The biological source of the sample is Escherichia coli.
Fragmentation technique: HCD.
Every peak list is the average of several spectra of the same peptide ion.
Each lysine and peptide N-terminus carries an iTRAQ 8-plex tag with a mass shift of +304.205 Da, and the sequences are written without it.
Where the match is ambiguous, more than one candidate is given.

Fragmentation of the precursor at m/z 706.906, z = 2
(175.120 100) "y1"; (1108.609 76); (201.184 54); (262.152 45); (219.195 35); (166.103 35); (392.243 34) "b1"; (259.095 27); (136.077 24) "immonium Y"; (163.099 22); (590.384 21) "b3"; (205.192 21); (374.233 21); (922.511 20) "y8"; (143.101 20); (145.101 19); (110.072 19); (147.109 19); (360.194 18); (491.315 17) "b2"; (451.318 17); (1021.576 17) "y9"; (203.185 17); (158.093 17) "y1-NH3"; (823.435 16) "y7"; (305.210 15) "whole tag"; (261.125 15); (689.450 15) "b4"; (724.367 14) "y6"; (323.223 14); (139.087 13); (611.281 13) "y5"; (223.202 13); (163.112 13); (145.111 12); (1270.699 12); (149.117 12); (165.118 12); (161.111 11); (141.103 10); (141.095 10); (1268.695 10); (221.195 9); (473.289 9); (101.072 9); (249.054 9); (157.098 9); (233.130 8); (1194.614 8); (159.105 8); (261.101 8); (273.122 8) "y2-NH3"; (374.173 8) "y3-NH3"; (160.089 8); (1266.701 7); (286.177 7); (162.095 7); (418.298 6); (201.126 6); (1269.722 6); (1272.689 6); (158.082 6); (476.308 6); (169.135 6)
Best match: SVVVLGYTDR - 0.99
Modifications: only the fixed ones | Monoisotopic mass: 1411.7978 Da | Cleavages seen: 6 of 9 | Source protein: Outer membrane protein A (ompA, P0A910) | Organism: Escherichia coli | Order not shown by the fragments: G6-D9